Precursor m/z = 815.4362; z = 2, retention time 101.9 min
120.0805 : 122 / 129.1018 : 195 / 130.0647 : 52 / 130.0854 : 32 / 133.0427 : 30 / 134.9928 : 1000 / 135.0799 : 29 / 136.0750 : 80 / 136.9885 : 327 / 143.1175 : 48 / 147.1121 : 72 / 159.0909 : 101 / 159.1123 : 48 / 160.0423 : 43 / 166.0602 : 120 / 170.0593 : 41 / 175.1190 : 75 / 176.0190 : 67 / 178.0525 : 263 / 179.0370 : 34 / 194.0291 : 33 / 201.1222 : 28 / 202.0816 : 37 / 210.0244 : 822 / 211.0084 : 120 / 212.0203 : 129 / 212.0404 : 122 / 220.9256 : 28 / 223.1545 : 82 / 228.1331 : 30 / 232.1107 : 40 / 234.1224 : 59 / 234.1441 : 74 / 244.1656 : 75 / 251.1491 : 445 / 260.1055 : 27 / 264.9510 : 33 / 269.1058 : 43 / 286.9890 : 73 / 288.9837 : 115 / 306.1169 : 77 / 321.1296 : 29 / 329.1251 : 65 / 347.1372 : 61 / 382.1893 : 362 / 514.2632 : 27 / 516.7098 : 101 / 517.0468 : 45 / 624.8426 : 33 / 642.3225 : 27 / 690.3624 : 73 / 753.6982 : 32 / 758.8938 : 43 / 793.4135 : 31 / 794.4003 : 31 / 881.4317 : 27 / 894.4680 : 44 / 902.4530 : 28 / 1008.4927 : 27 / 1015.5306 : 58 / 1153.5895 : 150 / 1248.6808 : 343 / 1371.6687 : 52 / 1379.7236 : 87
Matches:
1. IHMPEKTAVEFLSK (0.90)
Theoretical neutral mass: 1628.8596 Da
Precursor error: -1.1 ppm
Intensity explained: 28%
Bonds covered: 6 of 13
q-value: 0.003
Neutral mass: 1628.858 Da
Order not shown by the fragments: P4-F11
Interpreted peaks: 120.0805 (immonium F), 129.1018 (y1-H2O), 130.0854 (y1-NH3), 147.1121 (y1), 223.1545 (a2), 234.1441 (y2), 251.1491 (b2), 382.1893 (b3), 624.8426 (y11^2), 642.3225 (b11^2), 690.3624 (y12^2), 758.8938 (y13^2), 1248.6808 (y11), 1379.7236 (y12)

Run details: Species in the dataset: Homo sapiens and Mus musculus. Enzyme used for proteolysis: trypsin. Spectrometer: Q Exactive.